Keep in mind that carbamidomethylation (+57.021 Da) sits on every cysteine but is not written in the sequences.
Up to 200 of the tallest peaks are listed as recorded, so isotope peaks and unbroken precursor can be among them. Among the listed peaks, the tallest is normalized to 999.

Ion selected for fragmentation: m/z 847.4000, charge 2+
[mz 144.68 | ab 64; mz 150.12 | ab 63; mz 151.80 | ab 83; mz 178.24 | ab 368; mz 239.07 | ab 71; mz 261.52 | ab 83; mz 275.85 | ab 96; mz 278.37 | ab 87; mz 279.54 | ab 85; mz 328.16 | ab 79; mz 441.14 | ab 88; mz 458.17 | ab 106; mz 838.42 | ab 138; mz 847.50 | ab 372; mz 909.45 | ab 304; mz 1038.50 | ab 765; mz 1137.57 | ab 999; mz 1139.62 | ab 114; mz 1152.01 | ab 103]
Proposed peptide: NDNNVVEAFSMAVQR
Assignment confidence: 90%
Not ruled out: none
PTMs: none; Formula: C70H112N22O25S; Theoretical neutral mass: 1692.7890 Da; Precursor error: -2.1 ppm; Matched intensity: 59%; Measured neutral mass: 1692.785 Da; Order taken from the database: N1-N4, F9-R15
Ion assignments: 838.42 y7, 909.45 y8 +A, 1038.50 y9 +E, 1137.57 y10 +V, 458.17 b4, 441.14 b4-NH3

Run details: Species in the dataset: Spodoptera frugiperda and Trichoplusia ni. Proteolytic enzyme: trypsin. Multiply charged fragments may be listed at their singly charged m/z, since the data were charge-deconvoluted.